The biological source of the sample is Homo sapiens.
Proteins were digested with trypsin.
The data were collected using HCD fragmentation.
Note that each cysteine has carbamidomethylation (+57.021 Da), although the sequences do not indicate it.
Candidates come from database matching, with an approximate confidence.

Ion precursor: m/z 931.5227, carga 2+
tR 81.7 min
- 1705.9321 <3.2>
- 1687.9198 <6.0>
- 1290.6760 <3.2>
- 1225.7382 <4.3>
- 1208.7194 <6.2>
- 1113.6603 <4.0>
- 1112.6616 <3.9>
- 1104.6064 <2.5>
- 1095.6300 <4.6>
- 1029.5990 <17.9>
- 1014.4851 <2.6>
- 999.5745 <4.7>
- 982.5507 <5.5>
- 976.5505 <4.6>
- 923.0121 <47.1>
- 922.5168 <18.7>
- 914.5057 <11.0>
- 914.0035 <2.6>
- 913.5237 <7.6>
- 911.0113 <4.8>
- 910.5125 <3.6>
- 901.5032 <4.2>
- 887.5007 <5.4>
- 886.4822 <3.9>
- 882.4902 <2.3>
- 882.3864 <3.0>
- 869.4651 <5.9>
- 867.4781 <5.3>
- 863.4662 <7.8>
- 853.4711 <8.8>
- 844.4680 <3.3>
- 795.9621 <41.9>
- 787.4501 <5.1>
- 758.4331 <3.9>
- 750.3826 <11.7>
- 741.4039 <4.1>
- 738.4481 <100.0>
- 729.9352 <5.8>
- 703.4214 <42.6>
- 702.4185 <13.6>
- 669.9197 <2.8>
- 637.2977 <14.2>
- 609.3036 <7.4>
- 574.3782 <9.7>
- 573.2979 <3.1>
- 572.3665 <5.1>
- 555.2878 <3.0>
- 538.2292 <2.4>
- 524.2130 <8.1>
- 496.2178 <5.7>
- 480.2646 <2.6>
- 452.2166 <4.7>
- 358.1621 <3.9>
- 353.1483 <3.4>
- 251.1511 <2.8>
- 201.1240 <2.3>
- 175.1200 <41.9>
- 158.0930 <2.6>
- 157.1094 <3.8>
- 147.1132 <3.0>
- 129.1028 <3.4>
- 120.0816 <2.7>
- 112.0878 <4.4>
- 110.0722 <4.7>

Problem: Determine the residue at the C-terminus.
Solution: The residue is arginine (R).

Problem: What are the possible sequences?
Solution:
1. VGDDHLLLLQGEQLRR (confidence 99%)

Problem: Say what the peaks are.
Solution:
175.1200,y1
572.3665,y4
758.4331,y6
886.4822,y7
999.5745,y8
1112.6616,y9
1225.7382,y10
669.9197,y11²⁺
738.4481,y12²⁺
795.9621,y13²⁺
1705.9321,y14
853.4711,y14²⁺
524.2130,b5
637.2977,b6
750.3826,b7
863.4662,b8
976.5505,b9
1104.6064,b10
1290.6760,b12
1687.9198,b15
844.4680,b15²⁺
157.1094,y1-H2O
158.0930,y1-NH3
741.4039,y6-NH3
869.4651,y7-NH3
982.5507,y8-NH3
1095.6300,y9-NH3
1208.7194,y10-NH3
729.9352,y12-NH3²⁺
787.4501,y13-NH3²⁺
129.1028,a2
496.2178,a5
609.3036,a6
922.5168,precursor-H2O²⁺
923.0121,precursor-NH3²⁺
251.1511,internal HL
110.0722,Imm-H
112.0878,Imm-R-NH3
1113.6603,y9+i

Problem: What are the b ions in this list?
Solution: b5, b6, b7, b8, b9, b10, b12 and b15.

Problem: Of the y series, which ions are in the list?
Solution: y1, y4, y6, y7, y8, y9, y10, y11, y12, y13 and y14.

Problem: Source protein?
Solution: Kallikrein-10 (KLK10, O43240), residues 96 to 111.